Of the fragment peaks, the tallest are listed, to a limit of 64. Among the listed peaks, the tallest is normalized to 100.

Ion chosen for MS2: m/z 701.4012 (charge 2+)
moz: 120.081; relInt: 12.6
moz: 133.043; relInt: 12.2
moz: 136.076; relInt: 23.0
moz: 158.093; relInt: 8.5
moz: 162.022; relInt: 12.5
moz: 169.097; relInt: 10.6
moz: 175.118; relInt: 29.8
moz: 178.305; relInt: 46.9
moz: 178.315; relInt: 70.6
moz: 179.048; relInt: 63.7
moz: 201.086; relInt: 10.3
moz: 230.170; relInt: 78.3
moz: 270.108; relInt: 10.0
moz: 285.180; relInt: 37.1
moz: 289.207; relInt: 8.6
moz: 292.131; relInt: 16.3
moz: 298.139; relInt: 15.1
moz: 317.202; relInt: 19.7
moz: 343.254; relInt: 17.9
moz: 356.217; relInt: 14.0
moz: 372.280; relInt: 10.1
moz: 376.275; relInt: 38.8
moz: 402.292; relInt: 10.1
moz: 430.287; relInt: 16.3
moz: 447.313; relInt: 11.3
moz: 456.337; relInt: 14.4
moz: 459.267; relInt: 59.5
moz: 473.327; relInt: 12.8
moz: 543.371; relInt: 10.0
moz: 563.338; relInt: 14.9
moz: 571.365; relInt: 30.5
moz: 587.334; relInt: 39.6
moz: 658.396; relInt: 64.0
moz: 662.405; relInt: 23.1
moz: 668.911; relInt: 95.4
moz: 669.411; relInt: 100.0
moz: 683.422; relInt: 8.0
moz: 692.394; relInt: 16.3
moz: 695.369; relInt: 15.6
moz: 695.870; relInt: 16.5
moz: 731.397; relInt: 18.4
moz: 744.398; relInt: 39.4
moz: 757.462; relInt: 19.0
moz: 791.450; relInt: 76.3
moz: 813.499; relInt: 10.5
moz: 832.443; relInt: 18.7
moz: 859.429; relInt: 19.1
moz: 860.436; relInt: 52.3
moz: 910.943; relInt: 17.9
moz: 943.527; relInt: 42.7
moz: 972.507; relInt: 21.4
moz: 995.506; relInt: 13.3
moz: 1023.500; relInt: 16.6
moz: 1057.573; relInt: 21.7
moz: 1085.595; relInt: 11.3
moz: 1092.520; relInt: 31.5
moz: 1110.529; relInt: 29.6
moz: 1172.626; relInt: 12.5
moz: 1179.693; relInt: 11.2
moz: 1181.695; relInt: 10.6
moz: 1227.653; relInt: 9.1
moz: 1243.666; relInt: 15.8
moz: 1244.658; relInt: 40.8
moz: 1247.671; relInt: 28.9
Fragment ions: [(175.118, "y1"), (459.267, "y4"), (744.398, "y7"), (859.429, "y8"), (972.507, "y9"), (1085.595, "y10"), (317.202, "b1"), (430.287, "b2"), (543.371, "b3"), (658.396, "b4"), (757.462, "b5"), (943.527, "b7"), (1057.573, "b8"), (158.093, "y1-NH3"), (289.207, "a1"), (402.292, "a2"), (692.394, "precursor-H2O++"), (230.170, "tag ion")]
Best candidate: (tmt)-SLLDVADNLGR
Estimated probability: 0.99
Molecular formula: C57[13C]4H105N16[15N]O20 | Monoisotopic mass: 1400.7826 Da | Share of listed intensity explained: 29% | Bond coverage: 8 of 10 | Neutral mass: 1400.788 Da

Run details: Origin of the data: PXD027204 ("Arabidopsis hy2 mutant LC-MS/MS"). Biological source: Arabidopsis thaliana. Conditions of this sample: strain: Col-4; material: seedlings; genotype: wild type; medium: half-strength Murashige and Skoog, 1% sucrose, agar; fraction: 5. Cleavage enzyme: trypsin. Instrument: Orbitrap Fusion Lumos; fragmentation: HCD.